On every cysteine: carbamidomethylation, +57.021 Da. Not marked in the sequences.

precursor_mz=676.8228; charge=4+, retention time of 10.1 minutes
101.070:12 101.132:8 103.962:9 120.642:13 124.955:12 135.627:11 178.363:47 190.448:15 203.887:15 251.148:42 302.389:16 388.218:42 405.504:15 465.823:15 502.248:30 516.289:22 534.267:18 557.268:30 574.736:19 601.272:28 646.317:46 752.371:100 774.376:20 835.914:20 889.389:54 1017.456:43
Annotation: 388.218 -> y4; 646.317 -> y7 +GNS; 774.376 -> y8 +Q; 889.389 -> y9 +D; 1017.456 -> y10 +Q; 601.272 -> y12++ +PS; 251.148 -> b2 +IH; 752.371 -> b14++; 534.267 -> b15+++ +P; 835.914 -> b16-NH3++; 101.070 -> imm Q
Peptide call: IHHKGGQAHHGTQNPSQDQGNSPSGK, 0.90
Elemental formula: C110H170N42O39; Monoisotopic mass: 2703.2610 Da; Error: +0.4 ppm; Cleavages seen: 8 of 25; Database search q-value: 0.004; Taxon: Homo sapiens; Neutral mass: 2703.262 Da; Cleavage: one end was not made by the enzyme

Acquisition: Origin (species): Homo sapiens. Sample conditions: material: sperm; extract: acid-extracted protamines, gel bands of protamine 1 and 2. Protease: trypsin. The experiment used Orbitrap Fusion Lumos as its mass spectrometer.